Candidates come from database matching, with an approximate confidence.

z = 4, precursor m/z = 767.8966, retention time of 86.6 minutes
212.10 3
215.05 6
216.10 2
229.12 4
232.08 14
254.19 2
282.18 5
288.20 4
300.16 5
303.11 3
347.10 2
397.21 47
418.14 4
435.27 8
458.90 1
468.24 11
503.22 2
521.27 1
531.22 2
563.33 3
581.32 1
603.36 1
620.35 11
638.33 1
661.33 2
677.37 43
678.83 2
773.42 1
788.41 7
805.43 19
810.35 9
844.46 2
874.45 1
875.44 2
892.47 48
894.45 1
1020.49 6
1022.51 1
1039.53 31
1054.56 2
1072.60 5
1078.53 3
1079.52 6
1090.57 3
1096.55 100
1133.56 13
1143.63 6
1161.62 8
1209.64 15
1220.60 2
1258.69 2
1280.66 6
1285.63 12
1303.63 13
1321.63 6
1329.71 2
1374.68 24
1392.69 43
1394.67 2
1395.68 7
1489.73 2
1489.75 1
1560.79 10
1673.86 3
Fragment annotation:
int SQ: 216.10
int DI: 229.12
b2: 232.08
int PAI: 282.18
y2: 288.20
int ADI: 300.16
b3: 303.11
int C(+57.02)AD: 347.10
int PAID: 397.21
b4: 418.14
y3: 435.27
int PAIDA: 468.24
a5: 503.22
b5: 531.22
y4: 563.33
y5: 620.35
b13++: 661.33
y6: 677.37
y7-NH3: 788.41
y7: 805.43
b8: 810.35
y17++: 874.45
y8-NH3: 875.44
y8: 892.47
b10: 1020.49
y9-NH3: 1022.51
y9: 1039.53
y21-H2O++: 1072.60
y10-H2O: 1078.53
y10-NH3: 1079.52
y10: 1096.55
b11: 1133.56
y11: 1209.64
b12: 1220.60
y12: 1280.66
b13-H2O: 1303.63
b13: 1321.63
b14-H2O: 1374.68
b14: 1392.69
y13: 1395.68
b15: 1489.75
b16: 1560.79
b17: 1673.86
Best candidate: AC(+57.02)ADIAAHPILSTAPAIDALGFSQGGQFLR (confident, 99%)
Monoisotopic mass: 3067.5549 Da | Precursor mass error: +0.8 ppm | Share of listed intensity explained: 90% | Cleavages seen: 24 of 29 | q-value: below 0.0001 | From protein: Palmitoyl-protein thioesterase 1 (SMACR_06304, A0A8S8ZCV6) | Location: 101-130 | Protein's organism: Sordaria macrospora | Measured neutral mass: 3067.557 Da | Residues whose order the peaks leave open: A1-C2, A6-H8, P9-I10, L29-R30

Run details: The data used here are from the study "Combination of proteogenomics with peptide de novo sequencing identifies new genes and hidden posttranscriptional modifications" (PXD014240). The sample derives from Sordaria macrospora. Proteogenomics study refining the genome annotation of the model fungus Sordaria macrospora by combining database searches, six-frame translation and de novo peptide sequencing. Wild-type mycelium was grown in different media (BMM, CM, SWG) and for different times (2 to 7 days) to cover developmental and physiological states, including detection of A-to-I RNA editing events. The sample was digested using trypsin.